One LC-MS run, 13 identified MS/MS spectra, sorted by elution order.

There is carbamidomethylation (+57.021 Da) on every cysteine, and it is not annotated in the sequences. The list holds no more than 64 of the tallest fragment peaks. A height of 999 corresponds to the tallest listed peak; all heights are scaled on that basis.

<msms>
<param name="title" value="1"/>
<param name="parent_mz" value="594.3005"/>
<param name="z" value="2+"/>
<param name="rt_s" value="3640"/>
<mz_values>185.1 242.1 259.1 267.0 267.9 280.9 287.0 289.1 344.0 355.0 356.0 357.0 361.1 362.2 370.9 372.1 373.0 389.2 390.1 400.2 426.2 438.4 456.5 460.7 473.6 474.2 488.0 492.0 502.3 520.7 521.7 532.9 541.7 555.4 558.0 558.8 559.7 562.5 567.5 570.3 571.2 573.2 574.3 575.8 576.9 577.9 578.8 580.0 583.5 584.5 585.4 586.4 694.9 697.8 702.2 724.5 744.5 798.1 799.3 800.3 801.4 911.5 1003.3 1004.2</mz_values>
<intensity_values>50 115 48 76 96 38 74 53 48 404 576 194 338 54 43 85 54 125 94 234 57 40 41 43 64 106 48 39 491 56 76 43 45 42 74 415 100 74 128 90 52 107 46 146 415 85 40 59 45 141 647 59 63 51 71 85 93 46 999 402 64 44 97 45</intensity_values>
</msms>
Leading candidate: ALGFPFEHNR
Probability: 0.99
Other possibilities: nothing close
Fragment assignments:
- 185.1: b2
- 242.1: b3
- 289.1: y2
- 389.2: b4
- 400.2: y6++
- 426.2: y3
- 502.3: y8++
- 558.8: y9++
- 585.4: parent-H2O++
- 702.2: y5
- 744.5: b7-H2O
- 799.3: y6
- 800.3: y6 13C
- 1003.3: y8
- 1004.2: y8 13C

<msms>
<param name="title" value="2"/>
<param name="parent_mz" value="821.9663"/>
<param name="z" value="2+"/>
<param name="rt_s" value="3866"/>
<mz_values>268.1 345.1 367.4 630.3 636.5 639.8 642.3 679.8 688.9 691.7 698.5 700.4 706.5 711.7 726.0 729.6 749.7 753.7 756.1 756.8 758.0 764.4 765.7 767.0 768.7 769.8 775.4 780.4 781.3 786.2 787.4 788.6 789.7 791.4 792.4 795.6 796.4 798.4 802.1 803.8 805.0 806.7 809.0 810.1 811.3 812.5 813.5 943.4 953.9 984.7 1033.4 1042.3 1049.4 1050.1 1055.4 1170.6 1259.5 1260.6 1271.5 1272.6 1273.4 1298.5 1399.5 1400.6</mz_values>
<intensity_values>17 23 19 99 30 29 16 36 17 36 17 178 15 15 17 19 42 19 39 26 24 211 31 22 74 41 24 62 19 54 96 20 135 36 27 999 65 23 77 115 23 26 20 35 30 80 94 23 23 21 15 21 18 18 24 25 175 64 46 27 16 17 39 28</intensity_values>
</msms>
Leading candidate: DKKTDLEIELITPK
Probability: 0.99
Other possibilities: nothing close
Fragment assignments:
- 345.1: y3
- 764.4: y13++
- 943.4: b8
- 1170.6: y10
- 1271.5: y11
- 1272.6: y11 13C
- 1298.5: b11

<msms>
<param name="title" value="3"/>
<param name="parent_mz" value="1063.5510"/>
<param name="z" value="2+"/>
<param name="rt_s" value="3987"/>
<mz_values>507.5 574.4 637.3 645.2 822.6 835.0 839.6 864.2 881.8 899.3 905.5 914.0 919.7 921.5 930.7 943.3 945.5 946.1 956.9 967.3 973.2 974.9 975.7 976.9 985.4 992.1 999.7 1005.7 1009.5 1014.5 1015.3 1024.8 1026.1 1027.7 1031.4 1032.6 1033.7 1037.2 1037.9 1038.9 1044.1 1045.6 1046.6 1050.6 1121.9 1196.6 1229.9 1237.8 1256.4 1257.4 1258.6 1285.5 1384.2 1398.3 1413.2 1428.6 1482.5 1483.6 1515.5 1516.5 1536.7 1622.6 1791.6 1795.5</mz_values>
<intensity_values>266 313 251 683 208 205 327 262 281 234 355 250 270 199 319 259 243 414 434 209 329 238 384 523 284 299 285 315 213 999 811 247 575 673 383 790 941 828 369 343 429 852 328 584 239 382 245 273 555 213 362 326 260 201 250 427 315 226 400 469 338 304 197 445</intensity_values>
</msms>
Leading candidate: AQAAAVVSTANQAQAVADNVAR
Probability: 0.90
Other possibilities: nothing close
Fragment assignments:
- 574.4: y5
- 645.2: y6
- 943.3: y9
- 967.3: b11-NH3
- 1014.5: y10
- 1015.3: y10 13C
- 1256.4: y12
- 1257.4: y12 13C
- 1428.6: y14
- 1515.5: y15
- 1516.5: y15 13C

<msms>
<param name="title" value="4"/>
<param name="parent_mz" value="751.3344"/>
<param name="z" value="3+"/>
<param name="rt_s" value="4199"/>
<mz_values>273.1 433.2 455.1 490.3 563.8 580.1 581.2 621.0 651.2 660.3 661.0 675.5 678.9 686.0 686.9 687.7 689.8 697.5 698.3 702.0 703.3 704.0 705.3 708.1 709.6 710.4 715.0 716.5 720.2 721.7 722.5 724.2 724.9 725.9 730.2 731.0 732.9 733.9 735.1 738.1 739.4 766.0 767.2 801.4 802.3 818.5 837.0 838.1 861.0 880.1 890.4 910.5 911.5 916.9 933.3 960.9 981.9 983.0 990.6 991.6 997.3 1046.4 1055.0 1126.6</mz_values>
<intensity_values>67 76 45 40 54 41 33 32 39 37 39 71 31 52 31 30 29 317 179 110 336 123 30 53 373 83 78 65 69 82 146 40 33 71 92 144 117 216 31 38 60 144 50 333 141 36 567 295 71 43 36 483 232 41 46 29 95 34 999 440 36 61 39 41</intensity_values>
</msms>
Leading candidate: SGQCFAACMLEQSDVINHGK
Probability: 0.90
Other possibilities: nothing close
Fragment assignments:
- 273.1: b3
- 433.2: b4
- 455.1: y4
- 580.1: b5
- 651.2: b6
- 686.0: y12++
- 703.3: y18+++
- 722.5: b7 or y19+++
- 766.0: y13++
- 801.4: y14++
- 837.0: y15++
- 910.5: y16++
- 981.9: y17-NH3++ or y17-H2O++
- 990.6: y17++

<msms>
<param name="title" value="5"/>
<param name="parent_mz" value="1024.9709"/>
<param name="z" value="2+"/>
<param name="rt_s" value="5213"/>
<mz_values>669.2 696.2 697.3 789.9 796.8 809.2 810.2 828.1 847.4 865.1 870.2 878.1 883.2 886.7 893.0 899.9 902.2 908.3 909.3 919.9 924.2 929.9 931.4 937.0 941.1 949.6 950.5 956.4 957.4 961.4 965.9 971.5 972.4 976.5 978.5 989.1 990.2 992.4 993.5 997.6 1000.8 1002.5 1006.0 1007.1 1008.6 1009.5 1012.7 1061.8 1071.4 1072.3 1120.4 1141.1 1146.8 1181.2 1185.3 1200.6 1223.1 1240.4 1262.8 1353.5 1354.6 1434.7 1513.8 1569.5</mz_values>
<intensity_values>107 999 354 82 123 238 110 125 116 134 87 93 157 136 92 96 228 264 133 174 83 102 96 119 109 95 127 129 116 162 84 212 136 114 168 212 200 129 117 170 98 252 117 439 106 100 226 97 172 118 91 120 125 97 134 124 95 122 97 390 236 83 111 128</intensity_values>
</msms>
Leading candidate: VFNDCTQLYVISFRDGD
Probability: 0.90
Other possibilities: nothing close
Fragment assignments:
- 696.2: y6
- 697.3: y6 13C
- 809.2: y7
- 810.2: y7 13C
- 908.3: y8
- 909.3: y8 13C
- 1071.4: y9
- 1072.3: y9 13C
- 1240.4: b10
- 1353.5: b11
- 1354.6: b11 13C
- 1569.5: b13-H2O

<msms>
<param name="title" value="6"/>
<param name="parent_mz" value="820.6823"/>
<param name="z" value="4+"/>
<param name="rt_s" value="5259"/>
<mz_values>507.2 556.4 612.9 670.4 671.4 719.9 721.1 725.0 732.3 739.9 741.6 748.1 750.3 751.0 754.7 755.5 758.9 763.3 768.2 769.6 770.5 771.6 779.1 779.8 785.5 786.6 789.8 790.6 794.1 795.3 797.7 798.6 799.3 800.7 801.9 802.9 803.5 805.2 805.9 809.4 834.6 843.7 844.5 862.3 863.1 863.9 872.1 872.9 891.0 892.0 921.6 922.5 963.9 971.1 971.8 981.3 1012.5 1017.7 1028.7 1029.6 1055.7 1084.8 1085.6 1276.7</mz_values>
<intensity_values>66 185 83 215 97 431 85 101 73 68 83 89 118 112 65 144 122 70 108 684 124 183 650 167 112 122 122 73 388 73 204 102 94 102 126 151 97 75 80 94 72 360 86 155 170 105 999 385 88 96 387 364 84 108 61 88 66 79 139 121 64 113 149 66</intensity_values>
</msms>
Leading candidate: IAIGHQAYSAVIDVVGEGPTWQLENTLNRK
Probability: 0.90
Other possibilities: nothing close
Fragment assignments:
- 556.4: b11++
- 612.9: b12++
- 670.4: b13++
- 719.9: b14++
- 769.6: b15++
- 779.1: y13++
- 843.7: y14++
- 872.1: y15++
- 891.0: b18++
- 921.6: y16++
- 971.1: y17++
- 1012.5: b10
- 1028.7: y18++

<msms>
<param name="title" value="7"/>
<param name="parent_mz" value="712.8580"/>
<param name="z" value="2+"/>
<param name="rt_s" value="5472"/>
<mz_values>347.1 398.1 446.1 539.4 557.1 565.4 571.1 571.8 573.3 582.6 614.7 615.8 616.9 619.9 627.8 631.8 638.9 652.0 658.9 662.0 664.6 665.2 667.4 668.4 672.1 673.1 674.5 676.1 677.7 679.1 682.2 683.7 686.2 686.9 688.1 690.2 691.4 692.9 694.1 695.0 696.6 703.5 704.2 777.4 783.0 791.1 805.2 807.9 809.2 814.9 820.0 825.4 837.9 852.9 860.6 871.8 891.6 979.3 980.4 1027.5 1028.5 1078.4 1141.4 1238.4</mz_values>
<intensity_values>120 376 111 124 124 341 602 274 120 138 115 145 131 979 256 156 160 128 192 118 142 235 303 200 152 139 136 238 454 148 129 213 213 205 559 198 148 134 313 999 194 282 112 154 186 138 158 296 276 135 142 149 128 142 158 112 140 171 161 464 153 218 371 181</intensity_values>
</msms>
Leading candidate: SVCVSDVLEAFAK
Probability: 0.90
Other possibilities: nothing close
Fragment assignments:
- 347.1: b3
- 446.1: b4
- 565.4: y5
- 619.9: y11++
- 704.2: parent-H2O++
- 777.4: y7
- 860.6: b8
- 979.3: y9
- 1078.4: y10
- 1238.4: y11

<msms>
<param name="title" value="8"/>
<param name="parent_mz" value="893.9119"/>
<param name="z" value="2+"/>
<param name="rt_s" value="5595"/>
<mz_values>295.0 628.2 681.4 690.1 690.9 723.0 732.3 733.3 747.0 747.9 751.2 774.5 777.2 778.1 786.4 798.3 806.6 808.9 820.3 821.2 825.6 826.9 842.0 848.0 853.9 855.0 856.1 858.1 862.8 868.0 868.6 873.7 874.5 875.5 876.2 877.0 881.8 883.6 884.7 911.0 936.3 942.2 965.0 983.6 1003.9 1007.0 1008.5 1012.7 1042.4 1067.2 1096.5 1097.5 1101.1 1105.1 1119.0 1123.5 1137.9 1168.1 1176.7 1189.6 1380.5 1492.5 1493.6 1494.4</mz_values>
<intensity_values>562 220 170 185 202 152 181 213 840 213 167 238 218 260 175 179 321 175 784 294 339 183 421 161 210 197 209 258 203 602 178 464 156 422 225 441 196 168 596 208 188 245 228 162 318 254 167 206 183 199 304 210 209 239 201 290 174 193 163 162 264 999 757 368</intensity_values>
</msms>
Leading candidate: DIVQYICDKEDIFE
Probability: 0.90
Other possibilities: nothing close
Fragment assignments:
- 295.0: y2
- 732.3: b6
- 747.0: b12++
- 820.3: b13++
- 884.7: parent-H2O++
- 1492.5: b12
- 1493.6: b12 13C

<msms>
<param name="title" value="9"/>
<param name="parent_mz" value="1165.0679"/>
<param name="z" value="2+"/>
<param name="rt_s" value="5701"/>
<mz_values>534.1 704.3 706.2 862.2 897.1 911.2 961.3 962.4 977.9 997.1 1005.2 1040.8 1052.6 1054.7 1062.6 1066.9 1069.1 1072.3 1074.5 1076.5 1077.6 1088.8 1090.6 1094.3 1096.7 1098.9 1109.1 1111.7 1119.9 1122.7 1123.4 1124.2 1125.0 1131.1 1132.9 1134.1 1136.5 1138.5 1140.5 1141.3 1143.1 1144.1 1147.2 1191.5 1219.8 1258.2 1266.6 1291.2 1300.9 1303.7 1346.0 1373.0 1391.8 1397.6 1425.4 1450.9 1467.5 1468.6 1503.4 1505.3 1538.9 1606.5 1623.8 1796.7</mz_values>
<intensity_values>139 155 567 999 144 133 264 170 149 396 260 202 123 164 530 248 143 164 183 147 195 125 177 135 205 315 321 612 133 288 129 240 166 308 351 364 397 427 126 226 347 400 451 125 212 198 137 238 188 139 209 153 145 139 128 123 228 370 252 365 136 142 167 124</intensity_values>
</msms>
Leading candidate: YIECFIAEQTLVGVATGAACR
Probability: 0.90
Other possibilities: nothing close
Fragment assignments:
- 534.1: y5
- 706.2: y7
- 862.2: y9
- 897.1: b7
- 961.3: y10
- 1074.5: y11 or y20-H2O++
- 1467.5: b12
- 1606.5: b14-NH3
- 1623.8: b14

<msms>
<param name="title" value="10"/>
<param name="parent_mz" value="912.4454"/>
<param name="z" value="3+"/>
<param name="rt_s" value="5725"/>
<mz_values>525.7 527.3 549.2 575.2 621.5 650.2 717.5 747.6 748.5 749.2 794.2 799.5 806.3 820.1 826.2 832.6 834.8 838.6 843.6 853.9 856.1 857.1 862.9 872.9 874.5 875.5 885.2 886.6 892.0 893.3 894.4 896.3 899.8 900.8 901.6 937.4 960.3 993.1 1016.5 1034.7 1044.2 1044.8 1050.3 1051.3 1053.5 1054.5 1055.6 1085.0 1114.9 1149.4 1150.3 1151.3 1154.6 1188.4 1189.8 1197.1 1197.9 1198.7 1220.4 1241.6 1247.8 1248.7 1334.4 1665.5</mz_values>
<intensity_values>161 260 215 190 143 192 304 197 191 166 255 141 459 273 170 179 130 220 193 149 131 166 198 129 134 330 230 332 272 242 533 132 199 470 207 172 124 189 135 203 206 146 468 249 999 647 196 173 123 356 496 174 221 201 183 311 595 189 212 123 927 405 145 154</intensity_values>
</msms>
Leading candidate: [-17.0265]-QLHDCNWIVANCSTPASLFHILR
Probability: 0.90
Other possibilities: nothing close
Fragment assignments:
- 525.7: b8++
- 527.3: y9++
- 575.2: b9++
- 621.5: y11++
- 794.2: y14++
- 843.6: y15++
- 875.5: y22+++
- 899.8: y16++
- 937.4: b7
- 960.3: b17-H2O++
- 993.1: y17++
- 1050.3: b8
- 1051.3: b8 13C
- 1053.5: y9
- 1054.5: y9 13C
- 1149.4: b9
- 1154.6: y10
- 1220.4: b10
- 1241.6: y11
- 1334.4: b11

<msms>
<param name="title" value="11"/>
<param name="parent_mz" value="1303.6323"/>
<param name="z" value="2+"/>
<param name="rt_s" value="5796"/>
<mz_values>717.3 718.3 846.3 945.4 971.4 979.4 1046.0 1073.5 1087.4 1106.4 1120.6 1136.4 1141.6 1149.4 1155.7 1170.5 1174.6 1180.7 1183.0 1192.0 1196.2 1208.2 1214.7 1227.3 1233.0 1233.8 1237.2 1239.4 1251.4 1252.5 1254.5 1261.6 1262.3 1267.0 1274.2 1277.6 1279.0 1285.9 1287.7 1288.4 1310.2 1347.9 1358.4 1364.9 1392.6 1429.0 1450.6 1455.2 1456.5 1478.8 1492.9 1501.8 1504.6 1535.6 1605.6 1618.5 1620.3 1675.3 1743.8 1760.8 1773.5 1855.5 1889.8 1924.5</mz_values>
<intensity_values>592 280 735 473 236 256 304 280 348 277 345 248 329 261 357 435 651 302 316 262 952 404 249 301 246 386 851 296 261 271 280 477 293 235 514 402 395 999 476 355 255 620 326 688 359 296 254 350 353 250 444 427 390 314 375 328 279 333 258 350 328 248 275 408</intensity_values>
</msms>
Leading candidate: NQINEFELDTDLTQVEPWSISK
Probability: 0.90
Other possibilities: nothing close
Fragment assignments:
- 717.3: y6
- 846.3: y7
- 945.4: y8
- 971.4: b8-NH3
- 1073.5: y9
- 1174.6: y10
- 1183.0: y20++
- 1287.7: y11
- 1618.5: y14
- 1743.8: b15-NH3
- 1760.8: b15
- 1889.8: b16

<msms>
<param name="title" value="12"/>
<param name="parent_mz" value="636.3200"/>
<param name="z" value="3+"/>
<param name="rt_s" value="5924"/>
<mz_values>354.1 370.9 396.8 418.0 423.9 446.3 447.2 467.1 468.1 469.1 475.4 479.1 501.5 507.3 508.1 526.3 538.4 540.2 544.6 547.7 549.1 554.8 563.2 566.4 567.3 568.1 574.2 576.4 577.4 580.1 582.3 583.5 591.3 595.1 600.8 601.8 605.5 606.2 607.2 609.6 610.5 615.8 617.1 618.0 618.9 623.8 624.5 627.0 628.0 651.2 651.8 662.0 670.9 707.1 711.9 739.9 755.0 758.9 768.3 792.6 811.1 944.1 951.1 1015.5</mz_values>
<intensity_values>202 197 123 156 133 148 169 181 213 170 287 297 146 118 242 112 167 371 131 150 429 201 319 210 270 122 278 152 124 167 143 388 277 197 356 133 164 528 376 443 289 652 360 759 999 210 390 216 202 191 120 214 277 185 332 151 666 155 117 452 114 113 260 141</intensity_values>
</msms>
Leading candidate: SPVALVATAFGWTGNMER
Probability: 0.90
Other possibilities: nothing close
Fragment assignments:
- 549.1: y4 or y9++
- 567.3: b6
- 600.8: b12++
- 606.2: y5
- 670.9: y12++ or b14-H2O++
- 707.1: y6

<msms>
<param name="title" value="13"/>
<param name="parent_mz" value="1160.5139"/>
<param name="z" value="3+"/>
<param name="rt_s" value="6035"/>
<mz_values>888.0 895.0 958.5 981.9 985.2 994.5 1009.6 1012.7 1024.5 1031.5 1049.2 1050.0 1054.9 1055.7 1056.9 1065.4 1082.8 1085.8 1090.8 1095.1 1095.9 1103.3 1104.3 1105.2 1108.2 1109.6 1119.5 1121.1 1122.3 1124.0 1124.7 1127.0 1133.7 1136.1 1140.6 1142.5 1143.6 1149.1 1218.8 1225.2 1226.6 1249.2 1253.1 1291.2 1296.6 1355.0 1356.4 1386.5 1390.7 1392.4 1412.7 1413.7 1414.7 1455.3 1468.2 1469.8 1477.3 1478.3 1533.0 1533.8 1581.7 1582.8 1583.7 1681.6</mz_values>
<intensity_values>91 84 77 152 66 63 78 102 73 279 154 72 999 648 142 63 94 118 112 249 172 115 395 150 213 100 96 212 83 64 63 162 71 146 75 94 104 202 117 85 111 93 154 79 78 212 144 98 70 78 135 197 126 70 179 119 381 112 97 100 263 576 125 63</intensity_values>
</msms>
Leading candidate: LGFPLQDMEFIQFHPTGMYGSGCLMTEGCR
Probability: 0.90
Other possibilities: nothing close
Fragment assignments:
- 1031.5: b9
- 1054.9: y27+++
- 1065.4: y9-H2O
- 1095.1: y19++
- 1104.3: y28+++
- 1127.0: b19++
- 1218.8: b22-H2O++
- 1225.2: y21++
- 1355.0: y23++ or b24-H2O++
- 1390.7: y12
- 1412.7: y24++
- 1581.7: y27++

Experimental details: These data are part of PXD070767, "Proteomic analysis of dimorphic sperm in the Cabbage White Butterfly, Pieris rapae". The biological material was derived from Pieris rapae rapae. The sample: health: wild-caught adult male. The peptides come from proteins digested with trypsin. The measurements used Orbitrap Fusion Lumos as the mass spectrometer and CID for fragmentation. Fragment masses are of low resolution, good to about 0.5 m/z.